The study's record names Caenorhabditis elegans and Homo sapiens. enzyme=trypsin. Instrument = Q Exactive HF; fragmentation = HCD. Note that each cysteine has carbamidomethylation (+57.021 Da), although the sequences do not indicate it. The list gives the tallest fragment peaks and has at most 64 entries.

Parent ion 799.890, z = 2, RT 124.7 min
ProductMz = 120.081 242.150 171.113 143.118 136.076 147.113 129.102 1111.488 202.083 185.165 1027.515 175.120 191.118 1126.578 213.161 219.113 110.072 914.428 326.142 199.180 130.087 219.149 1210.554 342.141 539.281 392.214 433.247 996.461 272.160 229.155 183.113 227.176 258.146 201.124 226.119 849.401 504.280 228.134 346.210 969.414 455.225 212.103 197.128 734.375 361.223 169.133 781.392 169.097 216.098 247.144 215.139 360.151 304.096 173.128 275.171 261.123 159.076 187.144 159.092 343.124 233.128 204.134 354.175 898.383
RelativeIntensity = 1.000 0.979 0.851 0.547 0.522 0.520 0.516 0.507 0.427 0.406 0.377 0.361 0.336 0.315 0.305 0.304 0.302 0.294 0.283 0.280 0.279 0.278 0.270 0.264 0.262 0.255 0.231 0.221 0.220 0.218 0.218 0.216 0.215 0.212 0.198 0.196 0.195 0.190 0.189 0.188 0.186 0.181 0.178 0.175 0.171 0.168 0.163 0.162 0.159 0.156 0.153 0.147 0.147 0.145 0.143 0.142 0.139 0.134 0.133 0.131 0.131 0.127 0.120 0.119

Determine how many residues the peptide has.
Length: 15 residues.

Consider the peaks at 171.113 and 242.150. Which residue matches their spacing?
With a residue mass of 71.037, alanine (A) matches the gap of 71.037.

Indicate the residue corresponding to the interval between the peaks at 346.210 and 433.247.
The difference is 87.037, which corresponds to serine (S), residue mass 87.032.

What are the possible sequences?
#1 GIAFVDFDTEASAQK	very high

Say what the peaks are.
- 147.113: y1 +K
- 275.171: y2 +Q
- 346.210: y3 +A
- 433.247: y4 +S
- 504.280: y5 +A
- 734.375: y7 +TE
- 849.401: y8 +D
- 996.461: y9 +F
- 1111.488: y10 +D
- 1210.554: y11 +V
- 171.113: b2 +GI
- 242.150: b3 +A
- 129.102: y1-H2O
- 130.087: y1-NH3
- 258.146: y2-NH3
- 143.118: a2
- 120.081: imm(F)